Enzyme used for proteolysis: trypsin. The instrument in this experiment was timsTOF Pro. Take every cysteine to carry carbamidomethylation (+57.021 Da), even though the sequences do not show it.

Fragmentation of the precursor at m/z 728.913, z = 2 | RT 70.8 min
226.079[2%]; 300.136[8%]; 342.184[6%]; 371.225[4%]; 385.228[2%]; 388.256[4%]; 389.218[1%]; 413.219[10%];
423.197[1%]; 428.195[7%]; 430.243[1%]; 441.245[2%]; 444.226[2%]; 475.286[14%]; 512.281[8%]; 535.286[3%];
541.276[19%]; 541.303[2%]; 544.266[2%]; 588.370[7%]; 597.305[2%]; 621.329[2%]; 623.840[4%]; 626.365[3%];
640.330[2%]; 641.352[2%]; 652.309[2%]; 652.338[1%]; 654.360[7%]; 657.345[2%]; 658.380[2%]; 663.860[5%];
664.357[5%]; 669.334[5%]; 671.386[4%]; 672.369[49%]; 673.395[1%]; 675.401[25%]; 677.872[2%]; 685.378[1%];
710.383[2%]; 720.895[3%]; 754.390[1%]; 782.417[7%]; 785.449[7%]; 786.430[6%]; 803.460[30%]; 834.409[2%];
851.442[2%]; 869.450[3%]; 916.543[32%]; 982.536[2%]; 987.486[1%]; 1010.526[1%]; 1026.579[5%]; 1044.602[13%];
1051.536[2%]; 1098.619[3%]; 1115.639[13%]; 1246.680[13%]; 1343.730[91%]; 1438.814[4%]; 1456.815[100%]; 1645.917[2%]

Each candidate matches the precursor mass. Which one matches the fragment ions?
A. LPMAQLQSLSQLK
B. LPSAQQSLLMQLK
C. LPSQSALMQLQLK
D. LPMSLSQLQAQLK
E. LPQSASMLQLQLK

A. Tally of matched b and y ions: 19 for A, 5 for B, 5 for C, 7 for D and 5 for E.

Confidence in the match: 0.99
Peak identities:
| m/z | ion |
|---|---|
| 388.256 | y3 |
| 475.286 | y4 |
| 588.370 | y5 |
| 675.401 | y6 |
| 803.460 | y7 |
| 916.543 | y8 |
| 1044.602 | y9 |
| 1115.639 | y10 |
| 1246.680 | y11 |
| 623.840 | y11 2+ |
| 1343.730 | y12 |
| 672.369 | y12 2+ |
| 342.184 | b3 |
| 413.219 | b4 |
| 541.276 | b5 |
| 654.360 | b6 |
| 782.417 | b7 |
| 869.450 | b8 |
| 982.536 | b9 |
| 371.225 | y3-NH3 |
| 658.380 | y6-NH3 |
| 785.449 | y7-H2O |
| 786.430 | y7-NH3 |
| 1098.619 | y10-NH3 |
| 663.860 | y12-NH3 2+ |
| 851.442 | b8-H2O |
| 385.228 | a4 |
| 626.365 | a6 |
| 1456.815 | parent |
| 300.136 | int(PMA) |
| 428.195 | int(PMAQ) |
| 441.245 | int(AQLQ) |
| 444.226 | int(MAQL) |
| 669.334 | int(PMAQLQ) |
| 664.357 | y12-NH3 2+ M+1 |